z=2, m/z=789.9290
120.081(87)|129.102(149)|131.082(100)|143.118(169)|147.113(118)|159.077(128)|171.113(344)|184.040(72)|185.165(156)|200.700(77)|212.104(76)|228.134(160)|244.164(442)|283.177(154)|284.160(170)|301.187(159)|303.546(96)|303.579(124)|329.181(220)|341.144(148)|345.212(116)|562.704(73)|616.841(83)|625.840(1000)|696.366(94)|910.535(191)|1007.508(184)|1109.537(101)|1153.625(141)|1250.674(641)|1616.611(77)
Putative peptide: GLGTPGGEGGPIQLTPK, 99%
Modified residues: none
Error: +1.3 ppm
Explained intensity: 77%
Residues the ladder does not order: G1-L2, G6-E8, G9-L14
Assigned peaks: 129.102 y1-18, 131.082 int. GT-28, 143.118 a2, 147.113 y1, 159.077 int. GT, 171.113 b2, 212.104 int. PGG, 228.134 b3, 244.164 y2, 301.187 a4, 329.181 b4, 341.144 int. PGGE, 345.212 y3, 616.841 y13-18^2, 625.840 y13^2, 696.366 y15-17^2, 910.535 y9, 1153.625 y12, 1250.674 y13

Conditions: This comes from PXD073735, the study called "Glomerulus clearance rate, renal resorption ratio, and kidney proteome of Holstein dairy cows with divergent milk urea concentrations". organism=Bos taurus. Digest: trypsin. MS/MS acquired on Q Exactive HF.